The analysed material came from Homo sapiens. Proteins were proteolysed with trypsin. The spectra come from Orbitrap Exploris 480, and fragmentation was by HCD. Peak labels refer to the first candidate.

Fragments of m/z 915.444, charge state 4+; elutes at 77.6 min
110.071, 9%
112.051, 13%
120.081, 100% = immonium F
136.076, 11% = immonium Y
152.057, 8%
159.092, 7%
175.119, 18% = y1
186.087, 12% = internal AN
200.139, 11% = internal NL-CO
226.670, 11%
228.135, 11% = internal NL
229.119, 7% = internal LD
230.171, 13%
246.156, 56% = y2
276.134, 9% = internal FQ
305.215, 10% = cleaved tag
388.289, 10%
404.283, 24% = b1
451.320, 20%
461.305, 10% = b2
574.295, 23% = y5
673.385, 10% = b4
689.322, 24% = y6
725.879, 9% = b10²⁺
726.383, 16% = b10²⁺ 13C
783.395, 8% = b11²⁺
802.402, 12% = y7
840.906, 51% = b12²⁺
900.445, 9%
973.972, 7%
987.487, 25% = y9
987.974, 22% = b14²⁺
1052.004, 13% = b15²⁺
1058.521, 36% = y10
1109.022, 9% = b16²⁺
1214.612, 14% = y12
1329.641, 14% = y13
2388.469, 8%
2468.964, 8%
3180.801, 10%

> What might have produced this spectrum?
[TMTpro]-VGPDTERIYDDDFFQNLDGVANALDNVDAR
Assignment confidence: 0.99

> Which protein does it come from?
Ubiquitin-like modifier-activating enzyme 1 (UBA1, P22314), residues 552 to 581.